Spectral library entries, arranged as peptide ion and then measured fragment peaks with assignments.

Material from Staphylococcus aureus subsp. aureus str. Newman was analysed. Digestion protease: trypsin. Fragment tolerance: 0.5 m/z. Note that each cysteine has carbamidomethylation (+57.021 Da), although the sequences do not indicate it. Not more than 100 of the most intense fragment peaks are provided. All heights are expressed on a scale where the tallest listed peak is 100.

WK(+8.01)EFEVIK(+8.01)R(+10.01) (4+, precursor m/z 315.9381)
132.16 2
137.18 1
170.13 25
171.11 3
185.16 2
217.84 1
267.24 6 y4²⁺
277.60 1
300.29 3 b4²⁺
304.79 13
307.34 12
331.81 3 y5²⁺
352.97 49
357.12 3
358.99 100 y8³⁺
365.51 2
371.68 10
377.41 2
405.42 5
434.40 1
460.91 6 y7-H2O²⁺
469.92 8 y7²⁺
Reliability: confident

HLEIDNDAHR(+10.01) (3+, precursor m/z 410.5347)
137.15 2
138.08 2
155.13 2
159.02 1
161.63 8 y2²⁺
167.12 3 y1-H2O
178.20 2
179.64 3
184.17 2
185.09 17 y1
195.09 1
197.02 30
197.69 2
201.22 2
202.11 2
206.14 2
209.15 2
212.11 2
213.08 1
215.15 5
223.15 12 a2
224.17 7
225.12 1
227.21 1
229.19 3
230.05 9
231.08 1
233.22 2
237.18 4
241.14 1
242.18 7
243.21 5
245.51 4
246.13 2
249.21 3
251.13 35 b2
254.55 14 y4²⁺
294.40 11
302.88 42
303.95 8
311.65 88 y5²⁺
322.20 56 y2
328.19 8
380.19 20 b3
392.35 28
393.24 64 y3
398.87 100
401.01 19
401.75 17
404.40 32
472.57 24
473.31 8
481.32 44
490.28 39 y8²⁺
493.27 45 b4
508.25 32 y4
523.52 20 b9²⁺
532.51 11
538.42 18
546.86 54 y9²⁺
590.43 5
606.64 3
608.32 84 b5
609.32 14 b5 isotope
619.46 4
622.38 16 y5
666.32 2
705.36 5 b6-NH3
706.47 3 b6-NH3 isotope
707.53 2
720.33 4 y6-NH3
722.41 11 b6
723.42 4 b6 isotope
737.35 9 y6
745.42 3
802.58 1
819.51 2
820.37 9 b7-NH3
821.47 2 b7-NH3 isotope
833.43 3 y7-NH3
837.48 24 b7
838.48 8 b7 isotope
850.59 2
891.41 3 b8-NH3
892.18 1
908.51 7 b8
909.51 2 b8 isotope
Reliability: confident